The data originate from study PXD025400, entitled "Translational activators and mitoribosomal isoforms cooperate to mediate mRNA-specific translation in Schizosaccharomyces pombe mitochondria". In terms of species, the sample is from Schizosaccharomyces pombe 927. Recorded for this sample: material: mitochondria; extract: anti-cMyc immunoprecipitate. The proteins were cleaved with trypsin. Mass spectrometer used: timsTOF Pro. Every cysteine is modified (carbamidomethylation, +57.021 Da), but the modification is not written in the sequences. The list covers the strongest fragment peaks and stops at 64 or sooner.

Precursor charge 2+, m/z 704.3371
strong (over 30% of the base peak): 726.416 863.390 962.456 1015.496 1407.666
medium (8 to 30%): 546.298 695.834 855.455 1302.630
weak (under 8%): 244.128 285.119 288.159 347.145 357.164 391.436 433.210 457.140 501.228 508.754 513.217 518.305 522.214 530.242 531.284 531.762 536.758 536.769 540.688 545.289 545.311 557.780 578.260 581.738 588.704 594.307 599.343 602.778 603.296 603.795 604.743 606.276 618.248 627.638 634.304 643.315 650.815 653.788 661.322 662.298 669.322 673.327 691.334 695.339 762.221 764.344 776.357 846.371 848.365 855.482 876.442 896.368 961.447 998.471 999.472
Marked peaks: 433.210 -> y(4); 536.769 -> y(10)-H2O^2; 545.289 -> b(5); 546.298 -> y(5); 603.296 -> y(11)^2; 603.795 -> y(11)^2+i; 643.315 -> y(6)-H2O; 661.322 -> y(6); 695.339 -> precursor-H2O^2; 695.834 -> precursor-NH3^2; 776.357 -> y(7); 846.371 -> y(8)-NH3; 863.390 -> y(8); 962.456 -> y(9); 1407.666 -> precursor
Ranking:
- TTDKVSDDINSGR (confidence 0.99)
Modifications: none
Chemical formula: C55H94N18O25
Theoretical neutral mass: 1406.6638 Da
Measured neutral mass: 1406.660 Da
Order not shown by the fragments: D3-K4, N10-R13